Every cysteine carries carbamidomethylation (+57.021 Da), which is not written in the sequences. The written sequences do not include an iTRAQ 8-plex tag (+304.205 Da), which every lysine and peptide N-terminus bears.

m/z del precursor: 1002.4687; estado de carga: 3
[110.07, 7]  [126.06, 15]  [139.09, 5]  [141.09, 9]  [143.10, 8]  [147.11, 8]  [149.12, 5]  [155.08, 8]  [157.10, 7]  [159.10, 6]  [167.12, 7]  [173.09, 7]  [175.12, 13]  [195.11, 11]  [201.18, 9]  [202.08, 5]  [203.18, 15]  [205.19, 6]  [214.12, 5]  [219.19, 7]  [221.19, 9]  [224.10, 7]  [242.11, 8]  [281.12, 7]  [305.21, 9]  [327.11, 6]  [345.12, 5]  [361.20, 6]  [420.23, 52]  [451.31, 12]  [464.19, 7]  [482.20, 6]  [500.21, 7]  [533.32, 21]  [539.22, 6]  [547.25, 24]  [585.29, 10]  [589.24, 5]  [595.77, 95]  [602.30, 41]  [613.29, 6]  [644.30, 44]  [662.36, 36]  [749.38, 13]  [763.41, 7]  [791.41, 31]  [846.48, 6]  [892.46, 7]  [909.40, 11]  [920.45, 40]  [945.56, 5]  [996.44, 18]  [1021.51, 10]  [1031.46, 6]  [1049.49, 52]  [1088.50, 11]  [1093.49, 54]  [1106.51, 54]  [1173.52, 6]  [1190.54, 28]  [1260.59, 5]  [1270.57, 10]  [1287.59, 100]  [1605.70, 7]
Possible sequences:
1) DLEEEEGPGSGGSGLPPPSCFPGSWR (prob. 99%)
PTMs: only the fixed ones
Precursor mass error: +0.9 ppm
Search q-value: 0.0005
Neutral mass: 3004.384 Da
Order not shown by the fragments: P8-G9, S10-G14, P22-S24
Ion assignments: 175.12 (y1), 361.20 (y2), 602.30 (y5), 749.38 (y6), 909.40 (y7), 996.44 (y8), 1093.49 (y9), 547.25 (y9++), 1190.54 (y10), 595.77 (y10++), 1287.59 (y11), 644.30 (y11++), 420.23 (b1), 533.32 (b2), 662.36 (b3), 791.41 (b4), 920.45 (b5), 1049.49 (b6), 1106.51 (b7), 1260.59 (b9), 1605.70 (b14), 585.29 (y5-NH3), 1173.52 (y10-NH3), 1270.57 (y11-NH3), 1088.50 (b7-H2O), 763.41 (a4), 892.46 (a5), 155.08 (int GP), 167.12 (int PP-CO), 195.11 (int PP), 202.08 (int GSG), 224.10 (int PGS-H2O), 242.11 (int PGS), 327.11 (int PSC-H2O), 345.12 (int PSC), 589.24 (int PPSCF)

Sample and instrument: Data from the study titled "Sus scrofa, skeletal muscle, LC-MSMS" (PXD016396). Species: Sus scrofa domesticus. The sample: run type: fraction series; strain: Duroc x Landrace x Large White crossbred; material: longissimus dorsi skeletal muscle; multiplexed diets: control (1.31% lysine), lysine deficiency (0.83% lysine), lysine rescue, pooled reference; fraction: 10. enzyme=trypsin. Fragmentation by HCD; spectra measured on Orbitrap Fusion.